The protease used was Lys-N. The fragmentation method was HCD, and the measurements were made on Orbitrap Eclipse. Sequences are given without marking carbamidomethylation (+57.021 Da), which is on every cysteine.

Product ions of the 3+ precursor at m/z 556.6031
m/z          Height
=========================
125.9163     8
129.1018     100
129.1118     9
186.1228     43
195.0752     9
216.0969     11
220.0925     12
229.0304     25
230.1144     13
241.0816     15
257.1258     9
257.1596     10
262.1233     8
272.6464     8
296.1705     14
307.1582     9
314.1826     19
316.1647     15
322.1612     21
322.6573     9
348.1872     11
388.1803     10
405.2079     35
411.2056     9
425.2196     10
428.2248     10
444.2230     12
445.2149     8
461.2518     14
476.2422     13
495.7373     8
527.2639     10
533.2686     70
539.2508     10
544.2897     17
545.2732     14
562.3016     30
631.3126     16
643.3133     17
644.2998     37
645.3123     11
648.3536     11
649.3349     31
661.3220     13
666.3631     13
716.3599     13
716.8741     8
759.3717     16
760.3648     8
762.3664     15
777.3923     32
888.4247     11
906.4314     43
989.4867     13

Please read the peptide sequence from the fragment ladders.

The precursor's neutral mass is 1666.787 Da, given m/z 556.6031 and charge 3+.

y series, reading in from the C-terminus, initial value water plus a proton (19.018):
y2 220.0925: +201.0747 = perhaps N + S (order unknown)
y3 348.1872: +128.0947 = K
y4 405.2079: +57.0207 = G
y5 476.2422: +71.0343 = A
y6 533.2686: +57.0264 = G
y7 661.3220: +128.0534 = Q
y8 762.3664: +101.0444 = T
Remainder from the last y ion to MH+: 905.43 = a stretch of undetermined residues

b ions read from the N-terminal end; the starting point is a proton (1.007):
b 314.1826: +313.1753 = a stretch of undetermined residues
b 461.2518: +147.0692 = F
b 562.3016: +101.0498 = T
b 649.3349: +87.0333 = S
b 777.3923: +128.0574 = Q
b 906.4314: +129.0391 = E

Reading, N- to C-terminus: <gap 313.1753>FTSQETQGAGK<gap 201.0747> (unresolved stretches are given as masses).

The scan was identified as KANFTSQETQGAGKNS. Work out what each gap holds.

Gap 313.1753 -> KAN (313.175)
Gap 201.0747 -> NS (201.075)
Peptide mass: 1666.791 Da (calculated).

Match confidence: 99%
Assigned peaks: 186.1228 (internal GK), 216.0969 (internal SQ), 220.0925 (y2), 230.1144 (y5-NH3++), 257.1258 (internal QGA), 257.1596 (internal AGK), 272.6464 (b5-H2O++), 296.1705 (b3-H2O), 314.1826 (b3), 316.1647 (b6-H2O++), 322.1612 (y7-H2O++), 322.6573 (y7-NH3++), 348.1872 (y3), 388.1803 (y4-NH3), 405.2079 (y4), 444.2230 (b4-NH3), 445.2149 (b8-NH3++), 461.2518 (b4), 476.2422 (y5), 495.7373 (b9-NH3++), 533.2686 (y6), 544.2897 (b5-H2O), 545.2732 (b5-NH3), 562.3016 (b5), 631.3126 (b6-H2O), 643.3133 (y7-H2O), 644.2998 (y7-NH3), 649.3349 (b6), 661.3220 (y7), 716.3599 (b14-NH3++), 759.3717 (b7-H2O), 760.3648 (b7-NH3), 762.3664 (y8), 777.3923 (b7), 888.4247 (b8-H2O), 906.4314 (b8), 989.4867 (b9-H2O)